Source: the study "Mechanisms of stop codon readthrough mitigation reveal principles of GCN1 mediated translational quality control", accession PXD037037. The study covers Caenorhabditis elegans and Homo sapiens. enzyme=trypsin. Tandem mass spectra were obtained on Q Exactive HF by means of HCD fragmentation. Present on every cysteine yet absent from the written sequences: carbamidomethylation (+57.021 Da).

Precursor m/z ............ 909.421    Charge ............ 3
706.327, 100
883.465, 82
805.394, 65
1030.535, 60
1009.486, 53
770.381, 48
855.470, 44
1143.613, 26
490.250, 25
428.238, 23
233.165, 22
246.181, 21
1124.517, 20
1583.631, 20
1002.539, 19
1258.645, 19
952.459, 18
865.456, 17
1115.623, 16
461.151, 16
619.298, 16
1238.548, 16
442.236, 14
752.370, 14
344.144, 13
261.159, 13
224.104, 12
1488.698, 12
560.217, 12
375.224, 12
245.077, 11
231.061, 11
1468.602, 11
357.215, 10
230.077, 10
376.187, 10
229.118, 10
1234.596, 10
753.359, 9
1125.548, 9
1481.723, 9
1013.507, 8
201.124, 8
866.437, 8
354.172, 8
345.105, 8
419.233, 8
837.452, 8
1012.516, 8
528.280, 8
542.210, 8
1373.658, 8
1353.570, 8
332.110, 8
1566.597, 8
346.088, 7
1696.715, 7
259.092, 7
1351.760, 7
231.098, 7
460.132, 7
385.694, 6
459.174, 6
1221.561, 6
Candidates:
1. EELRQNIFLDDDNDGFVSEDEVK (99%)
Modified residues: none
Elemental formula: C116H176N30O46
Theoretical neutral mass: 2725.2355 Da
Intensity explained: 91%
Bond coverage: 18 of 22
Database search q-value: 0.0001
Protein: Glucosidase 2 subunit beta (CELE_ZK1307.8, G5EC87)
Observed mass: 2725.241 Da
Residues the ladder does not order: L3-R4, Q5-N6, V22-K23
Peak labels:
706.327, 100 <y6>
883.465, 82 <b7>
805.394, 65 <y7>
1030.535, 60 <b8>
1009.486, 53 <y9>
770.381, 48 <b6>
855.470, 44 <a7>
1143.613, 26 <b9>
490.250, 25 <y4>
428.238, 23 <unknown>
233.165, 22 <int IF-CO>
246.181, 21 <y2>
1124.517, 20 <y10>
1583.631, 20 <y14>
1002.539, 19 <a8>
1258.645, 19 <b10>
952.459, 18 <y8>
865.456, 17 <b7-H2O>
1115.623, 16 <a9>
461.151, 16 <int SEDE>
619.298, 16 <y5>
1238.548, 16 <y11>
442.236, 14 <b7++>
752.370, 14 <b6-H2O>
344.144, 13 <int LDD>
261.159, 13 <int IF>
224.104, 12 <unknown>
1488.698, 12 <b12>
560.217, 12 <unknown>
375.224, 12 <y3>
245.077, 11 <int ED>
231.061, 11 <int DD>
1468.602, 11 <y13>
357.215, 10 <y3-H2O>
230.077, 10 <int DN>
376.187, 10 <int FLD>
229.118, 10 <int LD>
1234.596, 10 <y21++>
753.359, 9 <b6-NH3>
1125.548, 9 <unknown>
1481.723, 9 <unknown>
1013.507, 8 <b8-NH3>
201.124, 8 <int LD-CO>
866.437, 8 <b7-NH3>
354.172, 8 <b3-H2O>
345.105, 8 <int DDN>
419.233, 8 <unknown>
837.452, 8 <unknown>
1012.516, 8 <b8-H2O>
528.280, 8 <b4>
542.210, 8 <unknown>
1373.658, 8 <b11>
1353.570, 8 <y12>
332.110, 8 <int SED>
1566.597, 8 <y14-NH3>
346.088, 7 <int DDD>
1696.715, 7 <y15>
259.092, 7 <b2>
1351.760, 7 <unknown>
231.098, 7 <a2>
460.132, 7 <int DDDN>
385.694, 6 <b6++>
459.174, 6 <int LDDD>
1221.561, 6 <unknown>